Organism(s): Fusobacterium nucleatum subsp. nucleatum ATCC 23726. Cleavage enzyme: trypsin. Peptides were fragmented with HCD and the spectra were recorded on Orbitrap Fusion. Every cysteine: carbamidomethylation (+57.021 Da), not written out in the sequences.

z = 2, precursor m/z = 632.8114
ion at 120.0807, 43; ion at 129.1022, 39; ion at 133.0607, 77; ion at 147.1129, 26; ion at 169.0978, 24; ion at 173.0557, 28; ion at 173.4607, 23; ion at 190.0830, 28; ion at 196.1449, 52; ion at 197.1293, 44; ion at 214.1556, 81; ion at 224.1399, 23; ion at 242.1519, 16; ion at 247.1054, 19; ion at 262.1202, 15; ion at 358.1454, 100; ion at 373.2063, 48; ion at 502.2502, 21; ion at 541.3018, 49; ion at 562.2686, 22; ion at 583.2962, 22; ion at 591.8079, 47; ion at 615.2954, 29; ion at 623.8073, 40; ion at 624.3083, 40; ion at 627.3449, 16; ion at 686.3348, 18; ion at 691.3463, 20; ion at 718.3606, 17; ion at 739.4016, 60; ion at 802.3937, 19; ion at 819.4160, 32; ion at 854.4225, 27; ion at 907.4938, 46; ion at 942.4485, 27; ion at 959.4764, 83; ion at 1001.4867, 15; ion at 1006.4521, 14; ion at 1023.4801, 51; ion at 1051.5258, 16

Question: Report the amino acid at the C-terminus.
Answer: N (asparagine).

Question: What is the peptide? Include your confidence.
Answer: QLGM(ox)TRPAFGGN
Estimated confidence: secure
Also possible: none in contention

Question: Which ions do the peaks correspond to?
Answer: y1 (133.0607) | y2 (190.0830) | y3 (247.1054) | y6 (562.2686) | y7 (718.3606) | y8 (819.4160) | y10 (1023.4801) | b2 (242.1519) | y2-NH3 (173.0557) | y8-NH3 (802.3937) | y10-CH4SO (959.4764) | y10-NH3 (1006.4521) | b2-H2O (224.1399) | b6-NH3 (686.3348) | b8-NH3 (854.4225) | b9-NH3 (1001.4867) | a2 (214.1556) | p-H2O 2+ (623.8073) | p-NH3 2+ (624.3083) | internal PA (169.0978) | internal FGG (262.1202) | internal M(ox)TRP (502.2502) | imm F (120.0807)

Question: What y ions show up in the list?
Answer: y1, y2, y3, y6, y7, y8 and y10.

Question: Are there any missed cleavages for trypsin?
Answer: There are none.